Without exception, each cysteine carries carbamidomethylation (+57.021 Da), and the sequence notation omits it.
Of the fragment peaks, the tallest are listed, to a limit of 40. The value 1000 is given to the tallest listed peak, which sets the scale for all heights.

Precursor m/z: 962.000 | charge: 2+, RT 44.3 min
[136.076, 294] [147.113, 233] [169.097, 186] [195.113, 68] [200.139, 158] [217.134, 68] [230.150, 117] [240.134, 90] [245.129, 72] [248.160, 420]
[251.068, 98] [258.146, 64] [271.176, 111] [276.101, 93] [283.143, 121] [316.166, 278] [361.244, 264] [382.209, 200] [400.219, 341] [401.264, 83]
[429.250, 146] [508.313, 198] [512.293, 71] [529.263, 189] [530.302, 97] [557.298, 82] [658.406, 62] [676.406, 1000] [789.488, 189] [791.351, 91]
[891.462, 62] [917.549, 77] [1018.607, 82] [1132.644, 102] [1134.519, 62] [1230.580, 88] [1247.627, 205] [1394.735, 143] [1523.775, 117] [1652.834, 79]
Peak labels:
  147.113 y1+ +K
  248.160 y2+ +T
  361.244 y3+ +L
  508.313 y4+ +F
  676.406 y6+ +PA
  789.488 y7+ +L
  917.549 y8+ +Q
  1018.607 y9+ +T
  1132.644 y10+ +N
  1394.735 y12+ +FD
  1523.775 y13+ +E
  1652.834 y14+ +E
  271.176 b3+ +AAK
  400.219 b4+ +E
  529.263 b5+ +E
  791.351 b7+ +FD
  1134.519 b10+ +NTQ
  230.150 y2-H2O+
  382.209 b4-H2O+
  1230.580 b11-NH3+
  169.097 internal PA
  200.139 internal AK
  240.134 internal KE-H2O
  258.146 internal KE
  316.166 internal PAF
  429.250 internal LPAF
Putative IDs:
1) AAKEEFDNTQLPAFLTK (very high, 99%)
Molecular formula: C87H135N21O28 | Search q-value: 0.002

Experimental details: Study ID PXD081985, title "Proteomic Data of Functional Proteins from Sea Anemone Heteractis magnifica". Experimental condition: organism: Heteractis magnifica; material: tentacle tissue. Proteins were proteolysed with trypsin. Instrument and fragmentation method: Q Exactive, HCD.